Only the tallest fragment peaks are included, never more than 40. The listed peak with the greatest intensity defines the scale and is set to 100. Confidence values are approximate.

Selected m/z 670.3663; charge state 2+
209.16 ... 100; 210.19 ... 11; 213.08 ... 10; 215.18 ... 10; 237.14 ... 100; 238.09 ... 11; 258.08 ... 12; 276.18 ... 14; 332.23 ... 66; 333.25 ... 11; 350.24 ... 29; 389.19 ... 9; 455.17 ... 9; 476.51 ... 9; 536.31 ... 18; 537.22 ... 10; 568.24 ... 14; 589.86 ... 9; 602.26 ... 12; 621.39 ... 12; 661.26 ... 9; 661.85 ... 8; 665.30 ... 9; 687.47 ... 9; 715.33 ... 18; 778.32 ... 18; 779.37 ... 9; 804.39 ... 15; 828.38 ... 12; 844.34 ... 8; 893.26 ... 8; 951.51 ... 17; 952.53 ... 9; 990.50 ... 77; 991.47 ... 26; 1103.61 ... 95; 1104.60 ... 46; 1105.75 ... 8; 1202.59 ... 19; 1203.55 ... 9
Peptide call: HVLPDLEFLEK
Assignment confidence: confident, 99%
Modified residues: none
Chemical formula: C63H98N14O18
Calculated monoisotopic mass: 1338.7184 Da
Precursor mass error: -0.2 ppm
Explained intensity: 78%
Bond coverage: 8 of 10
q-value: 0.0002
Neutral mass: 1338.718 Da
Peptide ends: one end was not made by the enzyme
Order not fixed by the main ion series: P4-D5, E10-K11
Peak annotations: 276.18 [y(2)], 389.19 [y(3)], 536.31 [y(4)], 665.30 [y(5)], 778.32 [y(6)], 990.50 [y(8)], 1103.61 [y(9)], 1202.59 [y(10)], 237.14 [b(2)], 350.24 [b(3)], 804.39 [b(7)], 951.51 [b(8)], 258.08 [y(2)-H2O], 332.23 [b(3)-H2O], 209.16 [a(2)], 661.26 [prec-H2O 2+], 779.37 [y(6) isotope], 952.53 [b(8) isotope], 991.47 [y(8) isotope], 1104.60 [y(9) isotope], 1203.55 [y(10) isotope]

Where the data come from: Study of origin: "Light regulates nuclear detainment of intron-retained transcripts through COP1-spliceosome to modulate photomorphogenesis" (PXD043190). Taxonomy: Arabidopsis thaliana. Conditions of this sample: genotype: DCS6 overexpression (YFP tag); treatment: immunoprecipitation bait DCS6 (YFP tag). Digestion enzyme: trypsin. The spectra come from Orbitrap Fusion, and fragmentation was by HCD. Fragments were measured at unit resolution, so match them within 0.5 m/z.